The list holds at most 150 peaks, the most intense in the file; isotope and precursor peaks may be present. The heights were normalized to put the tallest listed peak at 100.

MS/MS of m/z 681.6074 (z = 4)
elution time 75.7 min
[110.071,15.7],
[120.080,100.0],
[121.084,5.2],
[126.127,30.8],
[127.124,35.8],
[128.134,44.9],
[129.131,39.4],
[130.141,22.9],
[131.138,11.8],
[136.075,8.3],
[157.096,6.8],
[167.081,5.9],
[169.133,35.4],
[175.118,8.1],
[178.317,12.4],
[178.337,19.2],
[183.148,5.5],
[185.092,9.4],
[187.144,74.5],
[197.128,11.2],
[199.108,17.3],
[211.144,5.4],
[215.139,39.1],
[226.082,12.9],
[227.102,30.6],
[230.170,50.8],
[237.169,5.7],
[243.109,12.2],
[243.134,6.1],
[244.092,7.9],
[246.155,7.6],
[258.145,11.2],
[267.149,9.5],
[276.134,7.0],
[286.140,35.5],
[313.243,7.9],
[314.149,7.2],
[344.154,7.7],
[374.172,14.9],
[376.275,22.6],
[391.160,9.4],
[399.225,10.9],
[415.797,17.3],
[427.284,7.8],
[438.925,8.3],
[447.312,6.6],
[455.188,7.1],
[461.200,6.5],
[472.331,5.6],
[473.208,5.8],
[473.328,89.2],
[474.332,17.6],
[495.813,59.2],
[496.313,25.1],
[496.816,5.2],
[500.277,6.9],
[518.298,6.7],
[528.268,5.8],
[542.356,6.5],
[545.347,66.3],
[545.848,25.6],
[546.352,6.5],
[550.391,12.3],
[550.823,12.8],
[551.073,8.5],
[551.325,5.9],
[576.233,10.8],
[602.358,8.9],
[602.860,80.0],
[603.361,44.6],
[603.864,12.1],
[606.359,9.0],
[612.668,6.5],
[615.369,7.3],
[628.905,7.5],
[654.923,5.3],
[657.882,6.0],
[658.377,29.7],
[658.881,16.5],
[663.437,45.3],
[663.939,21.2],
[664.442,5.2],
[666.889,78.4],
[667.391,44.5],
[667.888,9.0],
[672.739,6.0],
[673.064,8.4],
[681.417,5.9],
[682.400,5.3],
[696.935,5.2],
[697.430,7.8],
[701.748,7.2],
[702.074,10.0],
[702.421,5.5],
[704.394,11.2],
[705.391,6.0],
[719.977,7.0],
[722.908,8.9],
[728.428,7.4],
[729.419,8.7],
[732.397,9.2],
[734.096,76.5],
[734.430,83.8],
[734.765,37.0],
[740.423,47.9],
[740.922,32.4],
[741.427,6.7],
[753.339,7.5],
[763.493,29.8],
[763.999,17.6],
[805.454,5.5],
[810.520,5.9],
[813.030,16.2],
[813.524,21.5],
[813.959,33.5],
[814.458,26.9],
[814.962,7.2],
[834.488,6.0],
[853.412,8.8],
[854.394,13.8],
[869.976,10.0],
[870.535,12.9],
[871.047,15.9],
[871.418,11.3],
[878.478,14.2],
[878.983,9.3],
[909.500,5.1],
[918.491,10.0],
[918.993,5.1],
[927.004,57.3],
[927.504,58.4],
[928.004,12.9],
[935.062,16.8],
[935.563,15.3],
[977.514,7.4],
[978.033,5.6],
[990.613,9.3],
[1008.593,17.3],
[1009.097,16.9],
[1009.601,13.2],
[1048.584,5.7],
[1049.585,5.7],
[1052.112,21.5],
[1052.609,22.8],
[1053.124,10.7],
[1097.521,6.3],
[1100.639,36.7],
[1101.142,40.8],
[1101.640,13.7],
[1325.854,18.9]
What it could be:
#1 DGLLENQTPEFFQDVC(cam)K(tmt)PK(tmt) [high]
Chemical formula: C116[13C]8H193N27[15N]2O37S
Precursor mass error: -1.4 ppm
Share of listed intensity explained: 57%
Source protein: Fatty acid synthase (FASN, P49327)
Location: 1977-1995
Organism: Homo sapiens
Measured neutral mass: 2722.400 Da
Residues the ladder does not order: D1-L3, N6-T8
Fragment annotation:
m/z 120.08: imm(F)
m/z 121.08: imm(F) M+1
m/z 126.13: reporter
m/z 127.12: reporter
m/z 128.13: reporter
m/z 129.13: reporter
m/z 130.14: reporter
m/z 131.14: reporter
m/z 199.11: internal TP
m/z 215.14: internal LE-CO
m/z 226.08: internal EN-H2O
m/z 227.10: internal PE
m/z 230.17: whole tag
m/z 237.17: y2 2+
m/z 243.11: internal NQ
m/z 243.13: internal LE
m/z 244.09: internal EN
m/z 258.15: a3
m/z 276.13: internal FQ
m/z 286.14: b3
m/z 344.15: internal NQT
m/z 374.17: internal PEF
m/z 376.28: y1
m/z 391.16: internal FQD
m/z 399.23: b4
m/z 415.80: y3 2+
m/z 473.33: y2
m/z 474.33: y2 M+1
m/z 495.81: y4 2+
m/z 496.31: y4 2+ M+1
m/z 496.82: y4 2+ M+2
m/z 518.30: internal C(cam)K(tmt)
m/z 528.27: b5
m/z 545.35: y5 2+
m/z 545.85: y5 2+ M+1
m/z 546.35: y5 2+ M+2
m/z 602.86: y6 2+
m/z 603.36: y6 2+ M+1
m/z 603.86: y6 2+ M+2
m/z 657.88: y7-H2O 2+
m/z 658.38: y7-NH3 2+
m/z 658.88: y7-NH3 2+ M+1
m/z 666.89: y7 2+
m/z 667.39: y7 2+ M+1
m/z 667.89: y7 2+ M+2
m/z 740.42: y8 2+
m/z 740.92: y8 2+ M+1
m/z 741.43: y8 2+ M+2
m/z 753.34: b7-NH3
m/z 813.96: y9 2+
m/z 814.46: y9 2+ M+1
m/z 814.96: y9 2+ M+2
m/z 853.41: b8-H2O
m/z 854.39: b8-NH3
m/z 871.42: b8
m/z 878.48: y10 2+
m/z 878.98: y10 2+ M+1
m/z 918.49: y11-NH3 2+
m/z 918.99: y11-NH3 2+ M+1
m/z 927.00: y11 2+
m/z 927.50: y11 2+ M+1
m/z 928.00: y11 2+ M+2
m/z 990.61: y4
m/z 1097.52: b10

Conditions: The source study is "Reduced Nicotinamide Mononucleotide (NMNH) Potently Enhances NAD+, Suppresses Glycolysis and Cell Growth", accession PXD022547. Species: Homo sapiens. Recorded for this sample: material: cultured cells. The proteins underwent trypsin digestion. The instrument was Orbitrap Fusion Lumos, and the fragmentation method was HCD.